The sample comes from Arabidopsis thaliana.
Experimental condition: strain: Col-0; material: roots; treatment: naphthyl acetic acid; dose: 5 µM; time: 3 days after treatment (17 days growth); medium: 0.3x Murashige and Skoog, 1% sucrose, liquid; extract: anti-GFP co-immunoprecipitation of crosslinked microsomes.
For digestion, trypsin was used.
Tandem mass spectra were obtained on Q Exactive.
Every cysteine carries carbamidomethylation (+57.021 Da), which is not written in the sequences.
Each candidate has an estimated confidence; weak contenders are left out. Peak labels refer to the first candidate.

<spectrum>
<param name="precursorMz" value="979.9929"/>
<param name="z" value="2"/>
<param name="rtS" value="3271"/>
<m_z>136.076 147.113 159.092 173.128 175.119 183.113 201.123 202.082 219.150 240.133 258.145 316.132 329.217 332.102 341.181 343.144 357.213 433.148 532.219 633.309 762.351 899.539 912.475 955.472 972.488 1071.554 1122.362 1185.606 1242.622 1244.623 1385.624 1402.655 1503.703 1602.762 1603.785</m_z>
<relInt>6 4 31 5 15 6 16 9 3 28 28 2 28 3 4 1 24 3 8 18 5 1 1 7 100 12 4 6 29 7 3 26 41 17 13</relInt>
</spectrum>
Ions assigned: 175.119: y1 +R | 633.309: y5 | 762.351: y6 +E | 972.488: y8 +PL | 1071.554: y9 +V | 1185.606: y10 +N | 1242.622: y11 +G | 1402.655: y12 +C | 1503.703: y13 +T | 1602.762: y14 +V | 201.123: b2 +VT | 258.145: b3 +G | 357.213: b4 +V | 955.472: y8-17 | 1385.624: y12-17 | 183.113: b2-18 | 240.133: b3-18 | 173.128: a2 | 329.217: a4 | 332.102: CGN internal | 433.148: TCGN internal
Ranked matches:
1. VTGVVTCGNVPLESSFHR: 0.99
PTMs: only the fixed ones; Elemental formula: C84H135N25O27S; Monoisotopic mass: 1957.9680 Da; Precursor mass error: +1.7 ppm; Bond coverage: 12 of 17; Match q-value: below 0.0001; Measured neutral mass: 1957.971 Da; Order not shown by the fragments: V1-T2, P11-L12, S14-H17